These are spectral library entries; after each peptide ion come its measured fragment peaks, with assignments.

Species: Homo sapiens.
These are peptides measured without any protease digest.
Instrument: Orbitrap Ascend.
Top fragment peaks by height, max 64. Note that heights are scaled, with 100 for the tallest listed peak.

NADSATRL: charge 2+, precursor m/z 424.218
	129.102/19
	135.027/8
	135.562/5
	136.076/6
	141.066/17
	158.092/26 <a2>
	164.165/5
	169.061/11 <b2-NH3>
	174.014/5
	184.073/7
	186.088/10 <b2>
	218.388/6
	222.853/5
	283.129/14
	303.177/6
	307.239/5
	343.128/6
	361.876/7
	373.165/6
	389.252/11 <y3>
	406.186/7
	406.216/10
	460.290/16 <y4>
	485.471/8
	547.321/66 <y5>
	549.268/11
	662.347/100 <y6>
	697.323/8
	733.383/13 <y7>
	743.369/41
	813.375/11
Confidence: 99%

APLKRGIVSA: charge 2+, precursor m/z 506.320
	110.071/5
	121.001/3
	121.009/3
	121.016/4
	121.023/4
	121.040/6
	121.047/4
	121.055/4
	121.062/5
	121.069/3
	129.103/6
	133.086/5
	136.076/6
	153.055/2
	157.061/3
	169.098/3 <b2>
	173.092/3
	177.087/4 <y2>
	183.150/4
	187.107/6
	201.088/3
	211.145/3
	219.134/3
	239.149/3
	272.089/3
	281.051/3
	283.049/5
	283.176/3
	324.203/3
	327.202/12
	362.159/5
	400.710/4
	400.985/3
	404.283/6
	407.169/4
	416.114/9
	418.036/4
	426.256/5
	435.228/3
	461.797/3 <b9++>
	463.196/6
	488.196/3
	488.233/3
	497.317/4 <prec-H2O++>
	563.097/6
	602.361/2 <y6>
	606.309/5
	666.322/3
	703.366/4
	723.308/12
	730.459/4 <y7>
	764.513/5
	792.357/3
	799.415/3
	800.414/21
	808.418/2
	822.319/14
	835.553/18 <b8>
	838.338/4
	843.541/4 <y8>
	897.468/10
	911.413/10
	940.593/27 <y9>
	1011.631/100 <prec>
Confidence: 99%

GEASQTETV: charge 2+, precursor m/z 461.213
	110.071/14
	118.086/5 <y1>
	124.039/4
	129.103/2
	138.055/3
	141.066/14
	143.118/2
	157.109/2
	159.077/14 <a2>
	161.092/6
	173.129/4
	187.072/12 <b2>
	201.124/4 <y2-H2O>
	203.103/3
	213.087/4
	216.098/3
	219.134/21 <y2>
	227.104/3
	231.098/4
	235.120/4
	258.110/4 <b3>
	284.126/2
	299.137/3
	332.147/3 <internal-TET>
	345.142/2 <b4>
	345.205/2
	357.711/2
	366.215/3
	370.173/2
	371.709/3
	381.214/2
	407.228/3
	431.215/5 <y4-H2O>
	455.191/2 <b5-H2O>
	499.218/3
	539.212/2
	554.304/2
	556.238/3 <b6-H2O>
	557.297/3
	574.249/2 <b6>
	579.339/2
	595.366/3
	607.331/5
	623.365/2
	646.306/2 <y6-H2O>
	667.268/2
	668.256/2
	685.283/3 <b7-H2O>
	694.396/2
	717.348/3 <y7-H2O>
	732.423/19
	742.416/3
	744.375/2
	760.423/4
	764.448/7
	782.446/2
	783.444/12
	785.450/4
	786.330/3 <b8-H2O>
	803.460/19
	831.462/5
	861.496/5
	903.513/10
	920.546/100
Confidence: 99%

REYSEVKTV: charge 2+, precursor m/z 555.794
	110.071/1
	116.071/2
	129.102/24
	136.076/3 <immonium Y>
	157.109/1
	167.118/2
	173.129/2
	185.129/2
	201.123/5 <y2-H2O>
	212.103/1
	219.134/15 <y2>
	228.171/2
	265.118/1
	314.172/1
	329.219/2 <y3-H2O>
	347.230/5 <y3>
	384.184/1
	441.709/1
	446.298/2 <y4>
	474.253/1
	474.719/2
	536.248/2 <b4>
	547.242/1
	564.243/5
	637.295/4 <a5>
	648.266/2 <b5-NH3>
	665.290/31 <b5>
	736.366/10 <a6>
	764.359/47 <b6>
	781.385/10
	785.372/12
	875.430/2 <b7-NH3>
	892.345/2
	892.454/51 <b7>
	931.464/24
	949.477/4
	965.505/6 <a8>
	975.490/13 <b8-H2O>
	979.426/12
	993.501/37 <b8>
	997.435/25
	1011.512/6
	1092.574/26
	1110.517/100
	1110.594/55
Confidence: 99%